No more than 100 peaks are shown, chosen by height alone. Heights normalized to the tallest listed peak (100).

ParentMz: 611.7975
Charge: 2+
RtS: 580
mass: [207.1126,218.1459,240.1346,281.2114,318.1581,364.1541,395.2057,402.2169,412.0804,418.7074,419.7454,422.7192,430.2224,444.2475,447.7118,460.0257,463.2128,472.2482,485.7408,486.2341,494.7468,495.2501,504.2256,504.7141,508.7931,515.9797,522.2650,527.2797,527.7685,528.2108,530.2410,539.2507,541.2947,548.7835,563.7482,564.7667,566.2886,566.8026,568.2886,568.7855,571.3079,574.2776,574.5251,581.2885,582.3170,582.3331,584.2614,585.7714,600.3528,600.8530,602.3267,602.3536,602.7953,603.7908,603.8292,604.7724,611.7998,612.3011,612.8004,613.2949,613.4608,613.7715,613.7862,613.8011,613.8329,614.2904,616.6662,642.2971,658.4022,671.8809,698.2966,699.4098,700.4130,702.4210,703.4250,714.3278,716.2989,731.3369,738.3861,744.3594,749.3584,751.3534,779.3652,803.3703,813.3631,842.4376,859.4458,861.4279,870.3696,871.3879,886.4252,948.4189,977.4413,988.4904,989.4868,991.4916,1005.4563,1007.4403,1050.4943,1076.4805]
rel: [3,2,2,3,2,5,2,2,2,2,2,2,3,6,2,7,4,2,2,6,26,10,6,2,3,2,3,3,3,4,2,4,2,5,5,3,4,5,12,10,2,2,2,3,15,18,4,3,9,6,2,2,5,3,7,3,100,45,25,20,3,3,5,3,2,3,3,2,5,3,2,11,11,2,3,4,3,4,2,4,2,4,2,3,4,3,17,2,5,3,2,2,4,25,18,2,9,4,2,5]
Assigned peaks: 207.1126 = a2, 218.1459 = y2, 364.1541 = b3, 430.2224 = y7++, 444.2475 = y4, 485.7408 = y8-H2O++, 486.2341 = y8-NH3++, 494.7468 = y8++, 495.2501 = y8++ M+1, 530.2410 = b9-NH3++, 568.2886 = y9++, 568.7855 = y9++ M+1, 582.3331 = y5-H2O, 600.3528 = y5, 602.7953 = precursor-H2O++, 611.7998 = precursor++, 612.3011 = precursor++ M+1, 612.8004 = precursor++ M+2, 699.4098 = y6, 751.3534 = a6, 779.3652 = b6, 842.4376 = y7-NH3, 859.4458 = y7, 988.4904 = y8, 989.4868 = y8 M+1, 1005.4563 = b8, 1076.4805 = b9
Candidate: SFEC[Carbamidomethyl]VRPEAK
Match confidence: very strong, 99%
Mods: carbamidomethylation on C4; Error: -0.6 ppm

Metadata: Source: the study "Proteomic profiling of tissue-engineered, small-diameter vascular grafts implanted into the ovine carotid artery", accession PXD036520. organism=Ovis aries. Proteomic profiling of biodegradable small-diameter tissue-engineered vascular grafts explanted from the sheep carotid artery after long-term implantation, to find molecular signatures of graft remodelling or failure. Grafts are compared with intact contralateral carotid arteries from the same animals. The digestion used trypsin. The instrument was timsTOF Pro.